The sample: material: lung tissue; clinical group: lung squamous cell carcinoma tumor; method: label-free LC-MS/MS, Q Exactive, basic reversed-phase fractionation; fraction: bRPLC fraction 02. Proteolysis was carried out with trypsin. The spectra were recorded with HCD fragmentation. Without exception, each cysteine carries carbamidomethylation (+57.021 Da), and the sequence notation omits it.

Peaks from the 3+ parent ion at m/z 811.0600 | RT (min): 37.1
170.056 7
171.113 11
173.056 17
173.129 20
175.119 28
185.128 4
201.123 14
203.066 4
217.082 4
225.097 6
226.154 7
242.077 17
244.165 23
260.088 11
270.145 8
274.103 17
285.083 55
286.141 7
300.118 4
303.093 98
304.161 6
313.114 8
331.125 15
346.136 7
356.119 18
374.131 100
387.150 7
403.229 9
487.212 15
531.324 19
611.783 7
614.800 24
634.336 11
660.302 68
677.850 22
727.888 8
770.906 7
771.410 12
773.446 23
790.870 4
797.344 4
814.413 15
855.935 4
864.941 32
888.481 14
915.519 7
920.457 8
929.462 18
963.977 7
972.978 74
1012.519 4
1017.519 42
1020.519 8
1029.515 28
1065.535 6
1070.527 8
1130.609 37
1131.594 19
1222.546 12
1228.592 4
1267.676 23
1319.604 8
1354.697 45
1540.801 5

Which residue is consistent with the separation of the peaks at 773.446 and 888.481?
The difference is 115.035, which corresponds to aspartate (D), residue mass 115.027.

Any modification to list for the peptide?
Yes: carbamylation on the N-terminus.

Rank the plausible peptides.
[+43.0058]-GSDALSETSSVSHIEDLEKVER
Probability: 99%

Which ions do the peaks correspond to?
* 175.119 = y1+
* 304.161 = y2+
* 403.229 = y3+
* 531.324 = y4+
* 773.446 = y6+
* 888.481 = y7+
* 1017.519 = y8+
* 1130.609 = y9+
* 634.336 = y10++
* 1354.697 = y11+
* 677.850 = y11++
* 1540.801 = y13+
* 770.906 = y13++
* 814.413 = y14++
* 864.941 = y15++
* 929.462 = y16++
* 972.978 = y17++
* 1029.515 = y18++
* 303.093 = b3+
* 374.131 = b4+
* 487.212 = b5+
* 855.935 = y15-H2O++
* 920.457 = y16-H2O++
* 963.977 = y17-H2O++
* 1020.519 = y18-H2O++
* 170.056 = b2-H2O+
* 285.083 = b3-H2O+
* 356.119 = b4-H2O+
* 346.136 = a4+
* 173.129 = int LS-CO
* 185.128 = int AL
* 201.123 = int LS
* 203.066 = int SD
* 217.082 = int SE
* 225.097 = int SH
* 274.103 = int SDA
* 771.410 = y13++ isotope

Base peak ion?
m/z 374.131 is due to b4+, that is, the first 4 residues (GSDA), charge 1+.

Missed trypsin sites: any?
The count is 1, after K19.

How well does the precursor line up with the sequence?
theoretical_mz=811.0576; error=+2.9 ppm.

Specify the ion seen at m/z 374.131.
mz=374.131; ion=b4+; description=the first 4 residues (GSDA), charge 1+